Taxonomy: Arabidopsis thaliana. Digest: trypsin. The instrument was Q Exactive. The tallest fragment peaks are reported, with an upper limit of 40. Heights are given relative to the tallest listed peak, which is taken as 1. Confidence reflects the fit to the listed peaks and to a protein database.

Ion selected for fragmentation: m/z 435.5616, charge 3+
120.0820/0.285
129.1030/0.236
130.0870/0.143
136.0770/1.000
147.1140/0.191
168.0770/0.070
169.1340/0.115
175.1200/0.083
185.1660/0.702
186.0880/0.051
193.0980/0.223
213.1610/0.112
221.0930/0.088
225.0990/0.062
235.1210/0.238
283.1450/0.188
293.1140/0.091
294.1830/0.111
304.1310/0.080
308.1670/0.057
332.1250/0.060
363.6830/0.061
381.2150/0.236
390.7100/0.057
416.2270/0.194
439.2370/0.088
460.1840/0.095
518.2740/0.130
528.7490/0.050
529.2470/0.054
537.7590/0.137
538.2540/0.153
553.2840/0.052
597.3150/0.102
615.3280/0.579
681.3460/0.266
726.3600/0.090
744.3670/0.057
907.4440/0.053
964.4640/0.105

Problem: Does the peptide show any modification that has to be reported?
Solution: No, none.

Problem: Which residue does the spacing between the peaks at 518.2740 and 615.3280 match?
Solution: The two peaks differ by 97.0540; this matches proline (P), residue mass 97.0528.

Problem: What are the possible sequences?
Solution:
  VIQGYEPHSFK	99%

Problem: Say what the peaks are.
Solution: imm F 120.0820, y1-H2O 129.1030, y1-NH3 130.0870, imm Y 136.0770, y1 147.1140, a2 185.1660, int(QG) 186.0880, int(GY-CO) 193.0980, b2 213.1610, int(GY) 221.0930, int(HS) 225.0990, int(PH) 235.1210, int(YE) 293.1140, y2 294.1830, y5 2+ 308.1670, y6-H2O 2+ 363.6830, y3 381.2150, y4 518.2740, y9-H2O 2+ 537.7590, y9-NH3 2+ 538.2540, y5-H2O 597.3150, y5 615.3280, y6-H2O 726.3600, y6 744.3670, y7 907.4440, y8 964.4640

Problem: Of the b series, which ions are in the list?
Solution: b2.